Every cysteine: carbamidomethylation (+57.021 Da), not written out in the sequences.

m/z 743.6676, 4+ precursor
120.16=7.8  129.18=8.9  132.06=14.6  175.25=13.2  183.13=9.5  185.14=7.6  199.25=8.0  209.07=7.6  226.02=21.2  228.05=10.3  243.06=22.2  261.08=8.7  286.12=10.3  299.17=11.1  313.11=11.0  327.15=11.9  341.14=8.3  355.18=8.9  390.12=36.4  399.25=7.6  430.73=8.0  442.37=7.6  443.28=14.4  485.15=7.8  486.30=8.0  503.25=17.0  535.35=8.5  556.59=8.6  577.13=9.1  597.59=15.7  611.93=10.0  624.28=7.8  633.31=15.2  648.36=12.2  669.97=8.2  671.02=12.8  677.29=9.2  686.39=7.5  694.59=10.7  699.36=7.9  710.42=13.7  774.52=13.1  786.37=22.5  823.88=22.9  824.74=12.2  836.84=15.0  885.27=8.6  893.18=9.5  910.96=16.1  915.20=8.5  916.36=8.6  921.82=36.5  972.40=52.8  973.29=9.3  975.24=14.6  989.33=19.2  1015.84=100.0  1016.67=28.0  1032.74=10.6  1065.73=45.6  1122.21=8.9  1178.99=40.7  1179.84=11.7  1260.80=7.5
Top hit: NQFLIGGLVSTGIVALKLDGDKVVTEER (99%)
Calculated mass: 2970.6390 Da | Precursor mass error: +0.8 ppm | Explained intensity: 47% | Bonds covered: 13 of 27 | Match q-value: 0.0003 | Precursor neutral mass: 2970.641 Da | Order taken from the database: N1-Q2, G6-L8, V14-K17, L18-D21, K22-V23, V24-R28
Annotated peaks: 1015.84 [y19++] | 972.40 [y18++] | 1178.99 [y23++] | 921.82 [y17++] | 390.12 [b3+] | 823.88 [y24+++] | 243.06 [b2+] | 226.02 [b2-NH3+] | 503.25 [b4+] | 633.31 [y5+] | 836.84 [y15++] | 710.42 [y20+++] | 648.36 [y18+++] | 286.12 [y2-H2O+] | 893.18 [y16++] | 486.30 [b4-NH3+] | 430.73 [y7++] | 120.16 [F immonium] | 485.15 [b4-H2O+] | 1260.80 [y11+]

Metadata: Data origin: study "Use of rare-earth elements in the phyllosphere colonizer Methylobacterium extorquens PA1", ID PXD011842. Sample: Methylorubrum extorquens PA1. Conditions of this sample: strain: PA1; material: bacterial cells. Digestion: trypsin. Fragmentation was carried out by HCD, with Orbitrap Fusion as the instrument. The fragment scans are low resolution (about ±0.5 m/z).